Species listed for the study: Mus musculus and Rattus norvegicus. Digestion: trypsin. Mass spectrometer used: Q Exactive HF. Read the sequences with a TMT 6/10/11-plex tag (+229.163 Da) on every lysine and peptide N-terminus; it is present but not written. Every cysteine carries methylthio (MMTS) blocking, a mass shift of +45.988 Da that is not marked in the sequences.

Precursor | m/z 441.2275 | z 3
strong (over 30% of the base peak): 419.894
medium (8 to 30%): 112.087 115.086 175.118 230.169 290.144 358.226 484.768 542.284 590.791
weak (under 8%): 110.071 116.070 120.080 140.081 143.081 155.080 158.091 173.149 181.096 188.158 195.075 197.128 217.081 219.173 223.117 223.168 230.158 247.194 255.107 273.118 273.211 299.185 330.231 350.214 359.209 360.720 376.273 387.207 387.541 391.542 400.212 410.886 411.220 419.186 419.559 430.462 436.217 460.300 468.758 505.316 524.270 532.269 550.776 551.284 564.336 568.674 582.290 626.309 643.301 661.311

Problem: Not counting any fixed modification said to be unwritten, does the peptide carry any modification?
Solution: Yes, it bears oxidation on M2.

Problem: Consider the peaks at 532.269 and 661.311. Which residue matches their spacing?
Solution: Taking the difference yields 129.042, in agreement with glutamate (E), residue mass 129.043.

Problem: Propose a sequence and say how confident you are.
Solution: QM(+15.99)RELEDR 99%

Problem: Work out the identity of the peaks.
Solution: 112.087 is imm(R-NH3), 158.091 is y1-NH3, 175.118 is y1, 230.169 is intact tag, 273.118 is y2-NH3, 290.144 is y2, 330.231 is a1, 358.226 is b1, 419.186 is y3, 419.894 is precursor-CH4SO^3, 532.269 is y4, 643.301 is y5-H2O, 661.311 is y5

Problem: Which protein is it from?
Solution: Desmin (Des, P31001, Mus musculus), residues 347 to 354 (not unique: other genes encoding it, 1).